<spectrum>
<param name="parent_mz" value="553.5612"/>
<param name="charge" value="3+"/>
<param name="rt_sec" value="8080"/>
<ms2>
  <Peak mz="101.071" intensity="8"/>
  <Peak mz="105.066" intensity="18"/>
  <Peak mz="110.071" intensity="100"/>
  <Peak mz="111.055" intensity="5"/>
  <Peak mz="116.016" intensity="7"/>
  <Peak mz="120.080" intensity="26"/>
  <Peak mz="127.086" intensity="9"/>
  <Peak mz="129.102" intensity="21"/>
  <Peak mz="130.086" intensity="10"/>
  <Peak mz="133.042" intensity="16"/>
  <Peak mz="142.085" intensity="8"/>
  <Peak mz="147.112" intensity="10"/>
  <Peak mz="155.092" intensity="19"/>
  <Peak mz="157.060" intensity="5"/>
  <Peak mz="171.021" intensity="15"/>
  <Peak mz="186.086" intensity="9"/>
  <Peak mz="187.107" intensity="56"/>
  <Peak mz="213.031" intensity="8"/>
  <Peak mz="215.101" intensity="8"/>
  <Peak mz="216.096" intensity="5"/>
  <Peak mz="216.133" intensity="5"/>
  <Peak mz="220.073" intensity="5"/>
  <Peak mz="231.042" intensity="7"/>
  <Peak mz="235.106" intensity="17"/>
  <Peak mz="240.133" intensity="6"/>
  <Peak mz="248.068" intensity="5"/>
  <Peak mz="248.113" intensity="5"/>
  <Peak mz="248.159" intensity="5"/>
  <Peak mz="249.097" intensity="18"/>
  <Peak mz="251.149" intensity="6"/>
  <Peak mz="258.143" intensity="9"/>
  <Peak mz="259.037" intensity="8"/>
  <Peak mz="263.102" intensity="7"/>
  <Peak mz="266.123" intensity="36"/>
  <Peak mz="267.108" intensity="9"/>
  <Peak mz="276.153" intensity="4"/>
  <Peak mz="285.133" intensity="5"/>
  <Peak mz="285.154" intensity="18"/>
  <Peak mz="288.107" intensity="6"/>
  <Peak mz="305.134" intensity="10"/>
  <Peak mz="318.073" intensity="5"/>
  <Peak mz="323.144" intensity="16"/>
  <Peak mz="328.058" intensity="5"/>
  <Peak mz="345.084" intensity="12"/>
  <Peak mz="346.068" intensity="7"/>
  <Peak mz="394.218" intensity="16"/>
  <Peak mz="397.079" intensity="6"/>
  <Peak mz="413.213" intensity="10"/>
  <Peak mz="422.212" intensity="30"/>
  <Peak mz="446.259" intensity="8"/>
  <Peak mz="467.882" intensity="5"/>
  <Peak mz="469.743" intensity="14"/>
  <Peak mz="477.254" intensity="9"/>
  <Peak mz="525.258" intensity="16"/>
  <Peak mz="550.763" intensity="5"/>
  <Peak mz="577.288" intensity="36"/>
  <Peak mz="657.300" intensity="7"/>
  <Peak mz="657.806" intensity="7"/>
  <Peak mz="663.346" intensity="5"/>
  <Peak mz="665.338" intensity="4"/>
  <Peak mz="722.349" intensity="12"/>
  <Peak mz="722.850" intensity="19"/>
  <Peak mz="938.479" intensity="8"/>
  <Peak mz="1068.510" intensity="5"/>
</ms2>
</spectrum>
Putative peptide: C(pyrocam)DSC(cam)SQGAFHLHEK [likely, 75%]
Neutral mass: 1657.662 Da
Marked peaks: 101.071 = immonium Q; 110.071 = immonium H; 116.016 = a1+; 120.080 = immonium F; 129.102 = y1-H2O+; 130.086 = y1-NH3+; 133.042 = immonium C(cam); 147.112 = y1+; 231.042 = a2+; 258.143 = y2-H2O+; 259.037 = b2+; 276.153 = y2+; 318.073 = a3+; 328.058 = b3-H2O+; 346.068 = b3+; 413.213 = y3+; 469.743 = y8++; 525.258 = y9-NH3++; 577.288 = y10++; 657.300 = y11++; 657.806 = y11++ isotope; 938.479 = y8+

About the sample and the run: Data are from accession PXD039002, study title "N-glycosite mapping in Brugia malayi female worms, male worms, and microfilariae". Species: Brugia malayi. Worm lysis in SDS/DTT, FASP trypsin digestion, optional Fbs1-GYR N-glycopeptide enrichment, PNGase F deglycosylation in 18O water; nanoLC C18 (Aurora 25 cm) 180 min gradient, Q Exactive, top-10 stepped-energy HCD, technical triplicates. Digestion protease: trypsin. The peptides were measured on Q Exactive.